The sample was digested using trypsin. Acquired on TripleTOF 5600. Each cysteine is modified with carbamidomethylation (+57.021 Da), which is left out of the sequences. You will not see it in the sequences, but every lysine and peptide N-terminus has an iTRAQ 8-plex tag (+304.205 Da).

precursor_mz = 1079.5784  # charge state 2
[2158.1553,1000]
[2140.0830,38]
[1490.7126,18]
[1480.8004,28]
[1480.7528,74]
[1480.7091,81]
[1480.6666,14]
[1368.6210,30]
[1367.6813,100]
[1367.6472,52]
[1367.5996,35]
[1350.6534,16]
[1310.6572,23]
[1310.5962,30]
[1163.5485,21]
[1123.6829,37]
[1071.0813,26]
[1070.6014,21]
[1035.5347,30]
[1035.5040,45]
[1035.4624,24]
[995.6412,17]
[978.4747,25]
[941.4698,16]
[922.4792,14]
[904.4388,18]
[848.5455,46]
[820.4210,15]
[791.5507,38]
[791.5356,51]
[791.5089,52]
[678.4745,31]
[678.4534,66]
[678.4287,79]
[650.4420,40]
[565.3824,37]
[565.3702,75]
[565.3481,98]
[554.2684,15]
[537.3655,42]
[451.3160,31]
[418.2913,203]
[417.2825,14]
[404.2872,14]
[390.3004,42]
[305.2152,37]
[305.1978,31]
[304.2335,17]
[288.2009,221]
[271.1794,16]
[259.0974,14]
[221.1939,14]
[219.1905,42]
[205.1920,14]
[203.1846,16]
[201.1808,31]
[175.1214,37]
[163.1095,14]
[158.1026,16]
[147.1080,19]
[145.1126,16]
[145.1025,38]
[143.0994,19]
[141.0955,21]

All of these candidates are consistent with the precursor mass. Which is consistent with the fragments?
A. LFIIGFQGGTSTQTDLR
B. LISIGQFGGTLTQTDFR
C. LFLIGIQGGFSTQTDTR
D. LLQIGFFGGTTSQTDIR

LFIIGFQGGTSTQTDLR, candidate A.

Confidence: confident
Fragment assignments: y1 = 175.1214 | y2-NH3 = 271.1794 | y2 = 288.2009 | tag ion = 305.2152 | a1 = 390.3004 | b1 = 418.2913 | a2 = 537.3655 | b2 = 565.3702 | a3 = 650.4420 | b3 = 678.4534 | b4 = 791.5356 | y7 = 820.4210 | b5 = 848.5455 | y8-NH3 = 904.4388 | y9 = 978.4747 | b6 = 995.6412 | y10 = 1035.5040 | p-H2O 2+ = 1070.6014 | p-NH3 2+ = 1071.0813 | b7 = 1123.6829 | y11 = 1163.5485 | y12 = 1310.6572 | y13-NH3 = 1350.6534 | y13 = 1367.6472 | y14 = 1480.7528